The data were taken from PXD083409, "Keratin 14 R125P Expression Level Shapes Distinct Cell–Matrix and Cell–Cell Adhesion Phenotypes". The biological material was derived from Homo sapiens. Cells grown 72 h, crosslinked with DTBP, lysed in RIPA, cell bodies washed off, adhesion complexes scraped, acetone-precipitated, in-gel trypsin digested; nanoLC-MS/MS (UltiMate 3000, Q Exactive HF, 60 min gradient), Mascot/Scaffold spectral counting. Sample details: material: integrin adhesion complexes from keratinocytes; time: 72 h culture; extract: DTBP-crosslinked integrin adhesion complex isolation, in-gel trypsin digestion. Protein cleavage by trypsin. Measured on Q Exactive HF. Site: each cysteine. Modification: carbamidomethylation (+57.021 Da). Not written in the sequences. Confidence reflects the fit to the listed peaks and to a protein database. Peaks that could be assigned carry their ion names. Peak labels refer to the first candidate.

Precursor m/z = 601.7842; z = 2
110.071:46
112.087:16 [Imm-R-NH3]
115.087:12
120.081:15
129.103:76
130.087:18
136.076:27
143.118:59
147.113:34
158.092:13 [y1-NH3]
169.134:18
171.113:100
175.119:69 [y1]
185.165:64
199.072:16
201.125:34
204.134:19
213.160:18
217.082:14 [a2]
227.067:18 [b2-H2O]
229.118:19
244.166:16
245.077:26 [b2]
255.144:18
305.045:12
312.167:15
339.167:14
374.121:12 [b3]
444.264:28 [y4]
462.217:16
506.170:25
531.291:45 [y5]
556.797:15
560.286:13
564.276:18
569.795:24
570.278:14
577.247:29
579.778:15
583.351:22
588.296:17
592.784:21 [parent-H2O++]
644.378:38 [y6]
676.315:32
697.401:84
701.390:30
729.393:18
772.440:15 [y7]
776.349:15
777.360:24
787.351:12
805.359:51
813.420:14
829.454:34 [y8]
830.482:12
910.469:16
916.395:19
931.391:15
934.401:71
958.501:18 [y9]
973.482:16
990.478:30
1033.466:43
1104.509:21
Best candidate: (ac)-SDEGQLSPATR
Match probability: 85%
Next best: something unlisted (confidence 15%)
Modified residues: acetylation on the N-terminus; Elemental formula: C48H79N15O21; Precursor mass error: -3.0 ppm; Intensity explained: 21%; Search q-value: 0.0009; Organism: Homo sapiens; Residues the ladder does not order: S1-D2, P8-T10